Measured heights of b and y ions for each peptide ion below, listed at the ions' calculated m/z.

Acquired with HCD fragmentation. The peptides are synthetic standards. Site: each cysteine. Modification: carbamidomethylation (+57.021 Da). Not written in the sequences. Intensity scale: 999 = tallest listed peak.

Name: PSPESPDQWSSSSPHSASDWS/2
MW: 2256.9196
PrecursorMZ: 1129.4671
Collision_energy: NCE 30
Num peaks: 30
185.0921 505 b2+
292.1292 129 y2+
411.1874 505 b4+
498.2195 494 b5+
652.2573 118 y6+
710.2991 259 b7+
789.3162 247 y7+
838.3577 235 b8+
847.3581 82 b16++
880.8610 118 y16++
882.8766 118 b17++
886.3690 940 y8+
924.3770 71 y17++
926.3926 71 b18++
973.4010 200 y9+
983.9061 364 b19++
1024.4370 129 b9+
1037.4247 999 y19++
1060.4330 223 y10+
1076.9458 71 b20++
1080.9407 82 y20++
1111.4691 153 b10+
1147.4651 294 y11+
1234.4971 505 y12+
1372.5652 141 b13+
1420.5764 212 y13+
1469.6179 141 b14+
1548.6350 71 y14+
1606.6769 71 b15+
1760.7147 259 y16+

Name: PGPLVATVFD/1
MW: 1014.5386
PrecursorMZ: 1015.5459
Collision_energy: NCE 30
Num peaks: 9
155.0815 180 b2+
252.1343 180 b3+
281.1132 759 y2+
365.2183 999 b4+
380.1816 80 y3+
464.2867 809 b5+
535.3239 420 b6+
636.3715 110 b7+
735.4399 60 b8+

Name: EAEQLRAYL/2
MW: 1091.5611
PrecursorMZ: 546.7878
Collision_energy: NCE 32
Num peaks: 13
132.1019 559 y1+
201.0870 290 b2+
295.1652 230 y2+
330.1296 50 b3+
458.1881 30 b4+
522.3035 849 y4+
635.3875 999 y5+
727.3734 160 b6+
763.4461 899 y6+
798.4105 260 b7+
892.4887 809 y7+
961.4738 170 b8+
963.5258 150 y8+

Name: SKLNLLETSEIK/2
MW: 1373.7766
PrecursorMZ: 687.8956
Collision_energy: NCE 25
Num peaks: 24
147.1128 280 y1+
216.1343 999 b2+
260.1969 519 y2+
329.2183 390 b3+
389.2395 40 y3+
443.2613 160 b4+
476.2715 130 y4+
556.3453 310 b5+
558.3008 30 b10++
577.3192 290 y5+
580.3321 30 y10++
614.8428 10 b11++
644.3796 190 y11++
669.4294 230 b6+
706.3618 509 y6+
798.4720 110 b7+
819.4458 709 y7+
899.5197 50 b8+
932.5299 290 y8+
986.5517 30 b9+
1046.5729 669 y9+
1115.5942 280 b10+
1159.6569 899 y10+
1228.6783 150 b11+

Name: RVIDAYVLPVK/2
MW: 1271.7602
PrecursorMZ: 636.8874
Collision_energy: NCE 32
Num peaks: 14
147.1128 330 y1+
246.1812 80 y2+
343.2340 929 y3+
359.6978 20 b6++
409.2320 100 b7++
456.3181 120 y4+
465.7740 50 b8++
484.2878 200 b4+
514.3004 10 b9++
555.3250 70 b5+
718.3882 300 b6+
817.4567 619 b7+
930.5407 999 b8+
1126.6619 120 b10+

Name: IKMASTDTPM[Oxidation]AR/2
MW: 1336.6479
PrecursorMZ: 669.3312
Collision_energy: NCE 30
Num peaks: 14
175.1190 86 y1+
242.1863 500 b2+
373.2268 258 b3+
444.2639 86 b4+
490.2442 103 y4+
531.2960 52 b5+
591.2919 327 y5+
612.7892 517 y11++
706.3188 138 y6+
747.3705 86 b7+
807.3665 172 y7+
894.3986 482 y8+
965.4357 517 y9+
1096.4762 999 y10+

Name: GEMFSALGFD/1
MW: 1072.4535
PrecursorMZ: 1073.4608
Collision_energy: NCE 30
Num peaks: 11
187.0713 470 b2+
281.1132 480 y2+
318.1118 999 b3+
338.1347 300 y3+
451.2187 310 y4+
465.1802 240 b4+
552.2123 150 b5+
609.2878 40 y6+
623.2494 460 b6+
736.3334 170 b7+
793.3549 120 b8+

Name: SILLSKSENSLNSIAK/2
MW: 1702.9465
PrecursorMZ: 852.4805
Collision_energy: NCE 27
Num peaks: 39
147.1128 130 y1+
201.1234 480 b2+
218.1499 330 y2+
314.2074 999 b3+
331.2340 80 y3+
418.2660 120 y4+
427.2915 220 b4+
514.3235 150 b5+
530.2877 10 b10++
532.3090 130 y5+
586.8297 20 b11++
595.8224 110 y11++
639.3384 330 y12++
642.4185 60 b6+
643.8512 50 b12++
645.3930 60 y6+
687.3672 200 b13++
695.8804 470 y13++
729.4505 100 b7+
732.4250 90 y7+
743.9092 60 b14++
752.4225 709 y14++
779.4278 10 b15++
808.9645 20 y15++
846.4680 190 y8+
858.4931 80 b8+
972.5360 60 b9+
975.5106 170 y9+
1059.5681 30 b10+
1062.5426 819 y10+
1172.6521 60 b11+
1190.6376 320 y11+
1277.6696 659 y12+
1286.6951 60 b12+
1373.7271 80 b13+
1390.7537 230 y13+
1486.8112 90 b14+
1503.8376 80 y14+
1557.8483 50 b15+

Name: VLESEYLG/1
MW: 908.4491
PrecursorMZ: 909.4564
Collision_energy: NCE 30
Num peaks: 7
189.1234 140 y2+
213.1598 999 b2+
342.2024 579 b3+
352.1867 120 y3+
429.2344 330 b4+
558.2770 420 b5+
721.3403 290 b6+

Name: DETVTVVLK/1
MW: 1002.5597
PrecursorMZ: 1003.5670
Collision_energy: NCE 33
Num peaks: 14
147.1128 356 y1+
245.0768 390 b2+
260.1969 491 y2+
346.1245 999 b3+
359.2653 880 y3+
445.1929 931 b4+
458.3337 474 y4+
546.2406 880 b5+
559.3813 440 y5+
645.3090 525 b6+
658.4498 85 y6+
744.3774 288 b7+
759.4974 85 y7+
888.5400 68 y8+

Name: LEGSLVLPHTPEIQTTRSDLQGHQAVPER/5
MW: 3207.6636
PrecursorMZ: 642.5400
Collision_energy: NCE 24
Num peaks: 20
175.1190 83 y1+
243.1339 999 b2+
300.1554 55 b3+
387.1874 83 b4+
401.2143 55 y3+
418.7223 55 y7++
500.2827 55 y4+
567.8044 83 y10++
571.3198 111 y5+
599.3399 55 b6+
625.3178 583 y11++
646.0047 55 y17+++
699.3784 111 y6+
721.3698 278 y19+++
755.0524 194 y20+++
800.7386 139 y21+++
833.0896 999 y22+++
870.7843 166 y23+++
1081.5510 111 y19++
1132.0750 55 y20++

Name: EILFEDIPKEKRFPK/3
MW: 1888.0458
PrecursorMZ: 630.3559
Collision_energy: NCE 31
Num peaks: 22
147.1128 200 y1+
243.1339 390 b2+
244.1656 170 y2+
356.2180 70 b3+
391.2340 20 y3+
466.7874 30 y7++
515.3138 619 y8++
543.2975 20 b9++
547.3351 50 y4+
571.8558 310 y9++
629.3693 350 y10++
675.4301 100 y5+
693.8906 709 y11++
749.9169 30 b12++
767.4248 999 y12++
804.4727 70 y6+
823.4510 20 b13++
823.9669 879 y13++
932.5676 40 y7+
1029.6204 340 y8+
1257.7313 20 y10+
1386.7739 20 y11+

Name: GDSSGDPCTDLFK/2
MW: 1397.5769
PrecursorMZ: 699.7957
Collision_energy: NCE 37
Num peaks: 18
147.1128 270 y1+
173.0557 460 b2+
260.0877 360 b3+
294.1812 310 y2+
347.1198 180 b4+
404.1412 20 b5+
407.2653 220 y3+
440.7153 370 y7++
498.2288 10 y8++
519.1682 30 b6+
522.2922 160 y4+
623.3399 220 y5+
783.3705 180 y6+
880.4233 999 y7+
995.4503 50 y8+
1052.4717 110 y9+
1139.5038 40 y10+
1226.5358 10 y11+

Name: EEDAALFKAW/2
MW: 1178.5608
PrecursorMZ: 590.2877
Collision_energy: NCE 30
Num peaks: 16
205.0972 509 y1+
259.0925 400 b2+
276.1343 381 y2+
332.6945 36 y5++
374.1194 254 b3+
404.2292 981 y3+
445.1565 127 b4+
516.1936 145 b5+
551.2977 999 y4+
629.2777 54 b6+
664.3817 618 y5+
735.4188 490 y6+
776.3461 18 b7+
806.4559 145 y7+
921.4828 236 y8+
975.4782 91 b9+